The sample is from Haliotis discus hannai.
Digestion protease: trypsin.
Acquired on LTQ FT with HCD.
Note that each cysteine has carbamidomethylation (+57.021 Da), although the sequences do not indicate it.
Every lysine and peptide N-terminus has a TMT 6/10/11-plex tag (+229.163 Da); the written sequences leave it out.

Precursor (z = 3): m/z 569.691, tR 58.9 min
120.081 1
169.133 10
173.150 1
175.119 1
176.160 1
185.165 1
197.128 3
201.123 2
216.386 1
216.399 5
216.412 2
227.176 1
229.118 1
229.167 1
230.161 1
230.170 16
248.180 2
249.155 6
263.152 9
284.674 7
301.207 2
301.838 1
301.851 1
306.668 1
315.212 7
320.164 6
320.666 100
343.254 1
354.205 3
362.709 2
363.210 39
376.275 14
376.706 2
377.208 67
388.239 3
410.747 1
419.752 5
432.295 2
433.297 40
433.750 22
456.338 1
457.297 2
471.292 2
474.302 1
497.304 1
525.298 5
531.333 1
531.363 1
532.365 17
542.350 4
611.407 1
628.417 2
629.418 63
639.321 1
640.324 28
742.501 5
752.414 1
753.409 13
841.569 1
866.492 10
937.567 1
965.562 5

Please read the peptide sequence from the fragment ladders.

A precursor at m/z 569.691 with charge 3+ means a neutral mass of 1706.051 Da.

y ions in order from the C-terminus, measured from water plus a proton (19.018):
y1 376.275: +357.257 = K(+229.16)
y2 433.297: +57.022 = G
y3 532.365: +99.068 = V
y4 629.418: +97.053 = P
y5 742.501: +113.083 = L/I
y6 841.569: +99.068 = V
How far from the last y ion to MH+? 865.49 = residues left unassigned

Stepping through the b ions from the N-terminus, beginning from a proton (1.007):
b1 301.207: +300.200 = A with the terminal +229.16
b2 388.239: +87.032 = S
b3 525.298: +137.059 = H
b4 640.324: +115.026 = D
b5 753.409: +113.085 = L/I
b6 866.492: +113.083 = L/I
b7 965.562: +99.070 = V

ASHDILVIPVGK is the matched peptide, and its calculated mass is 1706.050 Da. These steps cannot tell L from I.

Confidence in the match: 99%
Labelled peaks:
169.133  internal PV-CO
197.128  internal PV
201.123  internal DI-CO
227.176  internal IL
229.118  internal DI
230.170  whole tag
263.152  b3++
301.207  b1
315.212  y4++
320.666  b4++
376.275  y1
377.208  b5++
388.239  b2
433.297  y2
433.750  b6++
497.304  a3
525.298  b3
532.365  y3
611.407  y4-H2O
629.418  y4
640.324  b4
742.501  y5
753.409  b5
841.569  y6
866.492  b6
937.567  a7
965.562  b7